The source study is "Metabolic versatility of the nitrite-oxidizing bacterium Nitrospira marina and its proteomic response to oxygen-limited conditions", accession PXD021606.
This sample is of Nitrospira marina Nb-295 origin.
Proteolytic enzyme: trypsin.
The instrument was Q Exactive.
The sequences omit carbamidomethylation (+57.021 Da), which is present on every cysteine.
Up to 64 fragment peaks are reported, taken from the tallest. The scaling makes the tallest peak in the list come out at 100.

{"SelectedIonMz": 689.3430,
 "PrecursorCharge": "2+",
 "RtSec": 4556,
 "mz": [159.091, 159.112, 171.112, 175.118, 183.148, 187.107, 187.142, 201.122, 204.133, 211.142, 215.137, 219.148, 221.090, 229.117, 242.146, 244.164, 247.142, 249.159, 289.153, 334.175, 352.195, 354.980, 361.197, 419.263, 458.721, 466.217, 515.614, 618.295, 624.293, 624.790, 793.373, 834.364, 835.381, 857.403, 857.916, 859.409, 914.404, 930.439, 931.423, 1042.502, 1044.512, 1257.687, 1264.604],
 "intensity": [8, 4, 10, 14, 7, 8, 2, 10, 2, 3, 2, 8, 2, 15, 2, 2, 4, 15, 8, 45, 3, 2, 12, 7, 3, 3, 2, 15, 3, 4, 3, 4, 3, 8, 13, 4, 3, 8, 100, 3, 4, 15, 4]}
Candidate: IGYIPTDQEWR - near certain, 99%
Monoisotopic mass: 1376.6725 Da; Error: -0.7 ppm; Explained intensity: 61%; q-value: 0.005; Termini: one end was not made by the enzyme; Order not shown by the fragments: T6-D7, Q8-E9
Fragment annotation: 159.09 Imm-W | 171.11 b2 | 175.12 y1 | 183.15 internal IP-CO | 211.14 internal IP | 221.09 internal GY | 334.18 b3 | 361.20 y2 | 466.22 y7 2+ | 618.30 y4 | 624.29 y10-NH3 2+ | 624.79 y10-NH3 2+ isotope | 834.36 y6 | 914.40 y7-NH3 | 931.42 y7 | 1044.51 y8 | 1264.60 y10